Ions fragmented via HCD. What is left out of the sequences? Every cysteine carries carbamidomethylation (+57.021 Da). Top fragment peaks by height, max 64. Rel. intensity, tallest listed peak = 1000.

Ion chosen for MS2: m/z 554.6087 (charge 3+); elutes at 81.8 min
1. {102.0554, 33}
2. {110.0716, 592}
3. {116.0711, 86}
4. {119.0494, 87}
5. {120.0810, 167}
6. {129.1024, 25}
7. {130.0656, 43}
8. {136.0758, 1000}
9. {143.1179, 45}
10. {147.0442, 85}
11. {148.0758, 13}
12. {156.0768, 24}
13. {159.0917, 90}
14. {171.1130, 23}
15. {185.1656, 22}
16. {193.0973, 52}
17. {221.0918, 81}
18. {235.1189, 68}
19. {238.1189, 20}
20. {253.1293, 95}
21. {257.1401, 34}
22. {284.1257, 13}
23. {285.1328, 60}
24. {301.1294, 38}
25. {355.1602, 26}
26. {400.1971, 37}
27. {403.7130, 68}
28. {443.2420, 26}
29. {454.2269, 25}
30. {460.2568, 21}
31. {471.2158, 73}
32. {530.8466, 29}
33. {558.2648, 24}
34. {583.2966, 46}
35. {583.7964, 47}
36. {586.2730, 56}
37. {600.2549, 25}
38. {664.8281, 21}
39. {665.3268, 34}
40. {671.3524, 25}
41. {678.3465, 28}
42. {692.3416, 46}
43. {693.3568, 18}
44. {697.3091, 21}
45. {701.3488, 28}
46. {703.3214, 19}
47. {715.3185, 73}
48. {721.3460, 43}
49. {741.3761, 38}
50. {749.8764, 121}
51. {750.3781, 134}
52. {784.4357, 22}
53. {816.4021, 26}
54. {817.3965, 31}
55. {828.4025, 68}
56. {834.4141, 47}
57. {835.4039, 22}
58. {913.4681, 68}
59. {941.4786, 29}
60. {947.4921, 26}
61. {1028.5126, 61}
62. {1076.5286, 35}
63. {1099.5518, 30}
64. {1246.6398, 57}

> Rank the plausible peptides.
YGLYHSLLEWFHP
Match confidence: 99%

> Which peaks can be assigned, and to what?
y1 (116.07) | y2 (253.13) | y3 (400.20) | y4 (586.27) | y5 (715.32) | y6 (828.40) | y7 (941.48) | y8 (1028.51) | y9++ (583.30) | y10++ (664.83) | y12++ (749.88) | b2 (221.09) | b7 (834.41) | b8 (947.49) | b9 (1076.53) | y2-H2O (235.12) | y5-H2O (697.31) | b6-H2O (703.32) | b7-H2O (816.40) | a2 (193.10) | int(GL-CO) (143.12) | int(GL) (171.11) | int(FH-CO) (257.14) | int(FH) (285.13) | int(YH) (301.13) | int(WFH) (471.22) | int(EWFH) (600.25) | Imm-E (102.06) | Imm-H (110.07) | Imm-F (120.08) | Imm-Y (136.08) | Imm-W (159.09) | y9++ M+1 (583.80) | y12++ M+1 (750.38)

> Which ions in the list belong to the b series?
b2, b7, b8 and b9.

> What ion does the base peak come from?
You are looking at Imm-Y at m/z 136.0758, which corresponds to the immonium ion of tyrosine.